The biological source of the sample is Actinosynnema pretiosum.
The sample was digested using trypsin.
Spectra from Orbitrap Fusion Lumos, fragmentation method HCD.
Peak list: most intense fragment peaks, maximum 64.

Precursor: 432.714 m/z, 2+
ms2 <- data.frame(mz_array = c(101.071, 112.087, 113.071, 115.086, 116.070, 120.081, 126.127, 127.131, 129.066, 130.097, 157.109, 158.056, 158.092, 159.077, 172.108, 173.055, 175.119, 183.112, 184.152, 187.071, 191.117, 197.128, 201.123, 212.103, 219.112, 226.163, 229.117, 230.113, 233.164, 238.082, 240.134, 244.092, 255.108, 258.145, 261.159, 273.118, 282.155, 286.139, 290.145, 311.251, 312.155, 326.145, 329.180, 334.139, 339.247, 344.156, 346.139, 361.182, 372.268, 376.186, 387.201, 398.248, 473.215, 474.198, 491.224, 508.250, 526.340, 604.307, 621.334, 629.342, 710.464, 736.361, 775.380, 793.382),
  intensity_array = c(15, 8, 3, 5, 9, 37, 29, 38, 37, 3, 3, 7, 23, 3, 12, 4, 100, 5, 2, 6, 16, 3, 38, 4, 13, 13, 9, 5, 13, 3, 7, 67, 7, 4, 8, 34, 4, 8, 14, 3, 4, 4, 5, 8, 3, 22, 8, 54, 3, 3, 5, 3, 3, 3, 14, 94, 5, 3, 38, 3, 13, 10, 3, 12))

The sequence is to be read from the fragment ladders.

In neutral form, the 2+ precursor at m/z 432.714 has a mass of 863.413 Da.

y series | from C-terminus | start H2O + H+ (19.018):
y1 175.119: +156.101 = R
y2 290.145: +115.026 = D
y3 361.182: +71.037 = A
y4 508.250: +147.068 = F
y5 621.334: +113.084 = L/I
y6 736.361: +115.027 = D
y7 793.382: +57.021 = G
Whole peptide (MH+) minus the last y ion: 71.04 = A

b ions read from the N-terminal end; the starting point is a proton (1.007):
b 129.066: +128.059 = a mass that would fit Q, or A + G
b 244.092: +115.026 = D

Sequence matched: AGDLFADR (theoretical mass 863.414 Da). The ladders do not distinguish L from I.

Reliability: high, 99%
Explained peaks: 175.12 -> y1, 508.25 -> y4, 244.09 -> b3, 361.18 -> y3, 621.33 -> y5, 201.12 -> int(DL-CO), 120.08 -> immonium F, 129.07 -> b2, 273.12 -> y2-NH3, 158.09 -> y1-NH3, 344.16 -> y3-NH3, 191.12 -> int(FA-CO), 101.07 -> a2, 290.15 -> y2, 491.22 -> y4-NH3, 233.16 -> int(LF-CO), 219.11 -> int(FA), 793.38 -> y7, 736.36 -> y6, 229.12 -> int(DL), 334.14 -> int(FAD), 286.14 -> int(GDL), 261.16 -> int(LF), 112.09 -> immonium R-NH3, 187.07 -> int(AD), 173.06 -> int(GD), 159.08 -> int(AD-CO), 376.19 -> int(DLF), 157.11 -> y1-H2O, 604.31 -> y5-NH3